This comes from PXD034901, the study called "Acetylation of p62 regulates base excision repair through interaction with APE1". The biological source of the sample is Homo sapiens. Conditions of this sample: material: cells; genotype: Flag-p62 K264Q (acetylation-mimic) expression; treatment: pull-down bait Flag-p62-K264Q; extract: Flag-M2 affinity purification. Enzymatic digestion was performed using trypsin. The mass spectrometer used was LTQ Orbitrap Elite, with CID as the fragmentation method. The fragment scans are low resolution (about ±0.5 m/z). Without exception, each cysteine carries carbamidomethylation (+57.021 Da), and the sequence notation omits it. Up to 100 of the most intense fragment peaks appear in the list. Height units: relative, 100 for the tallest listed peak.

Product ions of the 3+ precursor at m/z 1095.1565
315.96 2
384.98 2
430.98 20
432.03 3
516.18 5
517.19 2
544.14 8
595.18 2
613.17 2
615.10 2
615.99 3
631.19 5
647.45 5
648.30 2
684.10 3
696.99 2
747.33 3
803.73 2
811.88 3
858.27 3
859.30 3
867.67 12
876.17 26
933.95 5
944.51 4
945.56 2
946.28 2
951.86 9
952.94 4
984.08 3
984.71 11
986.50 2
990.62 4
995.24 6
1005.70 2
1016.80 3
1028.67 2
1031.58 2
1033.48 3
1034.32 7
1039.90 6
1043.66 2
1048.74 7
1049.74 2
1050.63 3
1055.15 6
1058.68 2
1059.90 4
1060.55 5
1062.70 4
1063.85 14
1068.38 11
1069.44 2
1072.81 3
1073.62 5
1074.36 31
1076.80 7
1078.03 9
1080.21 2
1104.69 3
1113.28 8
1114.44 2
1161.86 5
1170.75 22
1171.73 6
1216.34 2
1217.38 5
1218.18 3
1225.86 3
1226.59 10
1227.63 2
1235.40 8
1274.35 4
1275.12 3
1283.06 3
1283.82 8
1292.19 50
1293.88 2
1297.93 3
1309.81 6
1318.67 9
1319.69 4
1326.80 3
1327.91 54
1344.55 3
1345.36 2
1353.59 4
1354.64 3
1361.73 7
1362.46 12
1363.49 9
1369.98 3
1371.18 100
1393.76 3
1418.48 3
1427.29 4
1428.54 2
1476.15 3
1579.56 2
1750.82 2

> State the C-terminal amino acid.
Lysine [K].

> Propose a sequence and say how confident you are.
1. [-17.0265]-QGM[+15.9949]DLSANQDEETDQETFQLEIDRDTKK (prob. 99%)

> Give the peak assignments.
430.98 b4, 432.03 b4 isotope, 544.14 b5, 631.19 b6, 647.45 y5, 648.30 y5 isotope, 876.17 y14^2, 944.51 b9, 945.56 b9 isotope, 951.86 y24^3, 986.50 y8-H2O, 1048.74 y17^2, 1170.75 y19^2, 1362.46 y23-NH3^2, 1418.48 b13, 1427.29 y24^2, 1750.82 y14

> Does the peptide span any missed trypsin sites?
The sequence shows 2: after R24 and K27.

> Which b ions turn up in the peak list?
b4, b5, b6, b9 and b13.

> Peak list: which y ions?
y5, y14, y17, y19 and y24.